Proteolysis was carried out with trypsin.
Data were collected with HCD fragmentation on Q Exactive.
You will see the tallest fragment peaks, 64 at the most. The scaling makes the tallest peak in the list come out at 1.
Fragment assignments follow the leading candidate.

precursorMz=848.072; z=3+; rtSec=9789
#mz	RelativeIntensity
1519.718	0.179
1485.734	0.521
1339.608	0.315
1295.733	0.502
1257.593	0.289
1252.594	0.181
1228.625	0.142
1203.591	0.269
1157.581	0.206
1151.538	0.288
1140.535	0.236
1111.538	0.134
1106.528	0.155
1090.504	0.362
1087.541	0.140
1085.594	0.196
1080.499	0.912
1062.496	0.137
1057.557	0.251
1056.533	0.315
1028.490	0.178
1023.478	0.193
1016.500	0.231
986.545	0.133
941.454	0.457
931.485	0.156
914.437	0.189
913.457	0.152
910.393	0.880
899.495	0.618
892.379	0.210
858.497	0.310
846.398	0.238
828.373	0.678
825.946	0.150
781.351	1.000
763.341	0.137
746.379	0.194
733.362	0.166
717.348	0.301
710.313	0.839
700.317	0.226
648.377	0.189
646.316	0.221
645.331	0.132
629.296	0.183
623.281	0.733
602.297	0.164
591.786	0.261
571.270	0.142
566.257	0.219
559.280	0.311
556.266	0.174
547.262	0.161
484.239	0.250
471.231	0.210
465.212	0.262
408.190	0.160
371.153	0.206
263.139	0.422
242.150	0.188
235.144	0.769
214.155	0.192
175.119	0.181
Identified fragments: 408.190 (y(3) +NM[Oxidation]K) | 465.212 (y(4) +G) | 566.257 (y(5) +T) | 623.281 (y(6) +G) | 710.313 (y(7) +S) | 781.351 (y(8) +A) | 910.393 (y(9) +E) | 1023.478 (y(10) +L) | 1080.499 (y(11) +G) | 1151.538 (y(12) +A) | 1252.594 (y(13) +T) | 1339.608 (y(14) +S) | 1140.535 (y(23)(2+)) | 263.139 (b(2) +VY) | 1090.504 (b(10)) | 1203.591 (b(11) +I) | 1519.718 (b(15)) | 559.280 (y(6)-64) | 646.316 (y(7)-64) | 717.348 (y(8)-64) | 763.341 (y(8)-18) | 892.379 (y(9)-18) | 1016.500 (y(11)-64) | 1062.496 (y(11)-18) | 1087.541 (y(12)-64) | 846.398 (y(17)-18(2+)) | 235.144 (a(2)) | 214.155 (internal QI-28) | 242.150 (internal QI) | 371.153 (internal PSAD) | 484.239 (internal PSADL) | 571.270 (internal PSADLS)
Call: VYPSADLSEQISTAGLEASGTGNM[Oxidation]K
Estimated confidence: very strong, 99%
Other contenders: none
Formula: C106H172N28O42S
Monoisotopic mass: 2541.1905 Da
Matched intensity: 58%
Bonds covered: 14 of 24
Precursor neutral mass: 2541.194 Da
Order not fixed by the main ion series: V1-Y2, P3-Q10, N23-K25